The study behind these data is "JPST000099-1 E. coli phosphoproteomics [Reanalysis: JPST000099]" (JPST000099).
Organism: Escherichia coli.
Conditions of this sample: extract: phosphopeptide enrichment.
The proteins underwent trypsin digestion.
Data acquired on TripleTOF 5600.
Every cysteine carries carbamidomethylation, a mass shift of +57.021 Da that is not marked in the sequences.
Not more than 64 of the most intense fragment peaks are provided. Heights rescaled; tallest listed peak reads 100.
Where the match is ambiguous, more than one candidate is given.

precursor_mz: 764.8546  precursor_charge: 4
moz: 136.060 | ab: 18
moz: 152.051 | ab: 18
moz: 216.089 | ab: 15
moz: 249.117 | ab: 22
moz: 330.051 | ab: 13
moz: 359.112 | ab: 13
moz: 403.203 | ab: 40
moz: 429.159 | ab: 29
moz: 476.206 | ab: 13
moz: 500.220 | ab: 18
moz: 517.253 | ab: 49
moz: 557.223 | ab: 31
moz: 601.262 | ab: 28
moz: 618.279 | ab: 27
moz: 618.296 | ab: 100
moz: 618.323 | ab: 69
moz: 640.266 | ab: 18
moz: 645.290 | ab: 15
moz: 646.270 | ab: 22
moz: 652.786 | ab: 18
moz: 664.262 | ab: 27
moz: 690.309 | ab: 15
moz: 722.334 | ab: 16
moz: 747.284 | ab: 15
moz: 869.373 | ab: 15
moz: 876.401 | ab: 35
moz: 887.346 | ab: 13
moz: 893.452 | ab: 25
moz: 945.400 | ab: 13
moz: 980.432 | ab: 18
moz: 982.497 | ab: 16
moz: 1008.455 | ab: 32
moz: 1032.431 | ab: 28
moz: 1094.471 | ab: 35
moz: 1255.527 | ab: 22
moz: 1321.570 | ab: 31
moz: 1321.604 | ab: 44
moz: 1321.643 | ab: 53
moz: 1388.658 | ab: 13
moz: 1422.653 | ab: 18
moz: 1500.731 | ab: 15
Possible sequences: {"ATTDSGMTTNNPTLQTTPTDDQFTNNGGR": 0.90}
Theoretical neutral mass: 3055.3425 Da; Precursor mass error: +15.3 ppm; Bonds covered: 8 of 28; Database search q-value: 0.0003; Source protein: Penicillin-binding protein activator LpoA (lpoA, P45464); Position in protein: 506-534; Observed mass: 3055.389 Da; Order not shown by the fragments: A1-S5, G6-M7, T8-T16, P18-D20, D21-F23, N26-R29
Interpreted peaks: 403.203 is y4 | 517.253 is y5 | 618.296 is y6 | 1008.455 is y9 | 1321.570 is y12 | 1422.653 is y13 | 476.206 is b5 | 664.262 is b7 | 500.220 is y5-NH3 | 601.262 is y6-NH3 | 876.401 is y8-NH3 | 652.786 is y12-NH3²⁺ | 747.284 is b8-H2O | 557.223 is internal-PTDDQ